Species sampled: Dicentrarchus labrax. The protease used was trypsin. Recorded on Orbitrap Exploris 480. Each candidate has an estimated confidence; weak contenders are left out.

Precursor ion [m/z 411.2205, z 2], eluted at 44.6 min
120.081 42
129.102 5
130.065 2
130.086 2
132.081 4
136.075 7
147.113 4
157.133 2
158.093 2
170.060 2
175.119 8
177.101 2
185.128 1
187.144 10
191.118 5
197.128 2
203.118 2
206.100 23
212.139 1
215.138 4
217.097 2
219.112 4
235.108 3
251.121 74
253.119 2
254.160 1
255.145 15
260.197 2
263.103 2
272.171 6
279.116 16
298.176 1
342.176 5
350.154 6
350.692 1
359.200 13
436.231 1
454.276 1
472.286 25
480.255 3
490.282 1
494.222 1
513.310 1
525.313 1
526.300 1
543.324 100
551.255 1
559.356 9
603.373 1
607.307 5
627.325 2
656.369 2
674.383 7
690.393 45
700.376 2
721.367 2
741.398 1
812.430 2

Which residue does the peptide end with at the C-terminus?
That is arginine (R).

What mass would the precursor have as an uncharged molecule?
By the relation M = (m/z − 1.00728) × 2, M is 820.426 Da.

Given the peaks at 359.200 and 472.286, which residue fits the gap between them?
The observed gap, 113.086, agrees with the residue mass of leucine or isoleucine (L/I), 113.084.

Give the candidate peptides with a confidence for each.
MFALSPR (99%)

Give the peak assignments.
175.119: y1, 272.171: y2, 359.200: y3, 472.286: y4, 543.324: y5, 690.393: y6, 279.116: b2, 350.154: b3, 158.093: y1-NH3, 254.160: y2-H2O, 255.145: y2-NH3, 342.176: y3-NH3, 454.276: y4-H2O, 525.313: y5-H2O, 526.300: y5-NH3, 251.121: a2, 157.133: int AL-CO, 185.128: int AL, 191.118: int FA-CO, 219.112: int FA, 298.176: int LSP, 120.081: imm. F

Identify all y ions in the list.
y1, y2, y3, y4, y5 and y6.

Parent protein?
Complement component c3-1 (C3, F8R8R0), residues 150 to 156.